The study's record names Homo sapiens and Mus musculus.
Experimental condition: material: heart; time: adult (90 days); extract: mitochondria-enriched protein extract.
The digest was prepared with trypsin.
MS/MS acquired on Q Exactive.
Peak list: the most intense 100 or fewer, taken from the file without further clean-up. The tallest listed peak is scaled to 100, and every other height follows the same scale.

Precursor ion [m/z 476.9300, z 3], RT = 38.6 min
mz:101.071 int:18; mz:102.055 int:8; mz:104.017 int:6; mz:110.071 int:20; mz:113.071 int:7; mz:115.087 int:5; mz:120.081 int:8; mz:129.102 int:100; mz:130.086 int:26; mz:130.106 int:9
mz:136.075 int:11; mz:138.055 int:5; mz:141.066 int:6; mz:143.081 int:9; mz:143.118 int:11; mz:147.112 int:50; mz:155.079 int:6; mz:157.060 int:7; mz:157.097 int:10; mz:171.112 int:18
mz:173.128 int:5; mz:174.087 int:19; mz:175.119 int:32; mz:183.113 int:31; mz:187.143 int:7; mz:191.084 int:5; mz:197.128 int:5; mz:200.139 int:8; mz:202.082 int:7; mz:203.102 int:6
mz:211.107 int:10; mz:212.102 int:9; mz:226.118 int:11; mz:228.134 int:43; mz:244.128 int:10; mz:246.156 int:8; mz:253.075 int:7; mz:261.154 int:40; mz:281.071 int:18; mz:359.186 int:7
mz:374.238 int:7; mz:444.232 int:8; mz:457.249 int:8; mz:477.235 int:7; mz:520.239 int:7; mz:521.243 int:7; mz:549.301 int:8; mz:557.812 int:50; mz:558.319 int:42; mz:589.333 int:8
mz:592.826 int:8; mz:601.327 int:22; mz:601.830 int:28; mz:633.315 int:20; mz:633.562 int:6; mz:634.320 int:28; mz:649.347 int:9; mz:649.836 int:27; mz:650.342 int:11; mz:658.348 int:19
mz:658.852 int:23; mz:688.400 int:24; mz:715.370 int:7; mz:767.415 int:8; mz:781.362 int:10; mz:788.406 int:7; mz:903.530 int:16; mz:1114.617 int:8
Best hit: INSPNSKVNTLNK [0.99]
Calculated mass: 1427.7732 Da; Precursor error: -3.5 ppm; Matched intensity: 56%; Protein: Trifunctional enzyme subunit alpha, mitochondrial (Hadha, Q8BMS1); Organism: Mus musculus; Observed mass: 1427.768 Da
Matched peaks:
129.10,y1-H2O
130.09,y1-NH3
130.11,y1-H2O isotope
147.11,y1
200.14,a2
211.11,b2-NH3
228.13,b2
244.13,y2-NH3
261.15,y2
374.24,y3
549.30,y10-NH3^2+
557.81,y10^2+
558.32,y10^2+ isotope
589.33,y5
601.33,y11^2+
601.83,y11^2+ isotope
649.35,y12-H2O^2+
649.84,y12-NH3^2+
650.34,y12-NH3^2+ isotope
658.35,y12^2+
658.85,y12^2+ isotope
688.40,y6
903.53,y8
1114.62,y10